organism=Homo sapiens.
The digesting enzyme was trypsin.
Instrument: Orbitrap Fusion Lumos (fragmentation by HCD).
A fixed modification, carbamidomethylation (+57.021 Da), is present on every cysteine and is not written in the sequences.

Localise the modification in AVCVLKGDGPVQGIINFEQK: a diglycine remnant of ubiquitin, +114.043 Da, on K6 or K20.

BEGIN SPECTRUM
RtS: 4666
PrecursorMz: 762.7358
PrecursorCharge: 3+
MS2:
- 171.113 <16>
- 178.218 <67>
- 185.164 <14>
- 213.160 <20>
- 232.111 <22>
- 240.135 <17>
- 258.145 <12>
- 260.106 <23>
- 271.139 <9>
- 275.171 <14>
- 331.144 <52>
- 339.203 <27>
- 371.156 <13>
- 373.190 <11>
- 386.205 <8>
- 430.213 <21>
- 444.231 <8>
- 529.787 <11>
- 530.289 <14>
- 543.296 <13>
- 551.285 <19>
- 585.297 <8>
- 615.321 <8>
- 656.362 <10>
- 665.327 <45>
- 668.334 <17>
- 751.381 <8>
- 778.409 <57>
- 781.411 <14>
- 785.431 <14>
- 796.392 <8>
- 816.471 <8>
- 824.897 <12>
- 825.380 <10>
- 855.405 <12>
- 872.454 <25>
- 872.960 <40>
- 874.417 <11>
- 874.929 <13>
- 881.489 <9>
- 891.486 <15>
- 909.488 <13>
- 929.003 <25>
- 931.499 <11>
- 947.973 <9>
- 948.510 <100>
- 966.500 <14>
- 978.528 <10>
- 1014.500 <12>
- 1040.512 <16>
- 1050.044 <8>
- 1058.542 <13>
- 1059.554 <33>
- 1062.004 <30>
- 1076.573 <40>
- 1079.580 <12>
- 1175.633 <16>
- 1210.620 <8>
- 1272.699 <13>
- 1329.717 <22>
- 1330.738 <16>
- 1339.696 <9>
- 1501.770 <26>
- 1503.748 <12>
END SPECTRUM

Localized to K6: AVCVLK(gg)GDGPVQGIINFEQK. When tested against y6 at 778.409, y8 at 948.510 and y9 at 1076.573, the placement at K6 holds and the placement at K20 does not.

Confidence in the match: 99%
Assignments: 171.11 = b2 | 185.16 = internal-VL-CO | 213.16 = internal-VL | 232.11 = internal-VC-CO | 258.15 = y2-NH3 | 260.11 = internal-VC | 275.17 = y2 | 331.14 = b3 | 373.19 = internal-CVL | 386.21 = y3-H2O | 430.21 = b4 | 529.79 = y9-H2O^2 | 530.29 = y9-H2O^2 iso1 | 543.30 = b5 | 551.29 = y4 | 656.36 = y12-H2O^2 | 665.33 = y5 | 751.38 = y14^2 | 778.41 = y6 | 785.43 = b6 | 872.45 = y15^2 | 872.96 = y15^2 iso1 | 891.49 = y7 | 929.00 = y16^2 | 931.50 = y8-NH3 | 948.51 = y8 | 978.53 = y17^2 | 1014.50 = b9 | 1050.04 = y18-NH3^2 | 1058.54 = y18^2 | 1059.55 = y9-NH3 | 1076.57 = y9 | 1175.63 = y10 | 1210.62 = b11 | 1272.70 = y11 | 1329.72 = y12 | 1501.77 = y14